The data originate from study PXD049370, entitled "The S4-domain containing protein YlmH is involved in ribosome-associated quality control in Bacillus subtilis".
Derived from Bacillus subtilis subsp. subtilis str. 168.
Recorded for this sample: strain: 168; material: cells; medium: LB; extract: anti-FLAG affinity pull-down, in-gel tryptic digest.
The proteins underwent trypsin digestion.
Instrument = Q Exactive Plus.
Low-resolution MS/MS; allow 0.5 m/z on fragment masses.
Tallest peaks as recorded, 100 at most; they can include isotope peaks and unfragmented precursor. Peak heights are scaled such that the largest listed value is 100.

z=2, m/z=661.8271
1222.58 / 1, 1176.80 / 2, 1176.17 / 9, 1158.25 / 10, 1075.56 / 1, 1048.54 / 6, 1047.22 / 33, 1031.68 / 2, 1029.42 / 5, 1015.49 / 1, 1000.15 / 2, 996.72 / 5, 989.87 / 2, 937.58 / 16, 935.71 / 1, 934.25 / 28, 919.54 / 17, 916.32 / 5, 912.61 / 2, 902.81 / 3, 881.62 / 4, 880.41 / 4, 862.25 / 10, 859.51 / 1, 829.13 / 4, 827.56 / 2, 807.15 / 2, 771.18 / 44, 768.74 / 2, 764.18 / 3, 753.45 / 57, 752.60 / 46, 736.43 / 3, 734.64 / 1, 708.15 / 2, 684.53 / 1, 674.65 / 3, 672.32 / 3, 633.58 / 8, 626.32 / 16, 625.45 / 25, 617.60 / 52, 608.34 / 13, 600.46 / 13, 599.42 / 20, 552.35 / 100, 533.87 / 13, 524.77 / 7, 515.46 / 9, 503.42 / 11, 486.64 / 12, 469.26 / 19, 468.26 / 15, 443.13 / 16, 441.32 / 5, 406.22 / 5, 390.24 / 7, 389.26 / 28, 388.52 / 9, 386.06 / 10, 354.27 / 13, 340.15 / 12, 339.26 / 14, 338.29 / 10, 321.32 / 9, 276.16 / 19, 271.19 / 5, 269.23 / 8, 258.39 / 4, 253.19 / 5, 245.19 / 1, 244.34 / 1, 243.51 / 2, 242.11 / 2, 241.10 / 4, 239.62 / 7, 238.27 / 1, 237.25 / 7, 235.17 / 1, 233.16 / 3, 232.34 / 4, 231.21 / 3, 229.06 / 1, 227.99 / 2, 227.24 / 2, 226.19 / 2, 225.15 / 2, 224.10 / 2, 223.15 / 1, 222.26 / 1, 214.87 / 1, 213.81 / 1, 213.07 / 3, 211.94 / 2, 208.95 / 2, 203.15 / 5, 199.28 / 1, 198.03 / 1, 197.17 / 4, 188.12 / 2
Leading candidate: (+27.99)-VEEGQTVYIEK (probable, 90%)
Theoretical neutral mass: 1321.6402 Da; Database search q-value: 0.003; Protein match: Large ribosomal subunit protein bL21 (rplU, P26908); Position in protein: 14-24; Measured neutral mass: 1321.640 Da; Order taken from the database: V1-E2, E10-K11
Explained peaks: 552.35 y4, 753.45 b7-H2O, 752.60 y6, 771.18 b7, 1047.22 b9, 389.26 y3, 934.25 b8, 276.16 y2, 469.26 y8^2, 919.54 y8-H2O, 443.13 b4, 937.58 y8, 533.87 y9^2, 386.06 b3, 390.24 y3 13C, 1048.54 y9-H2O, 1029.42 b9-H2O, 916.32 b8-H2O, 880.41 y7, 672.32 b6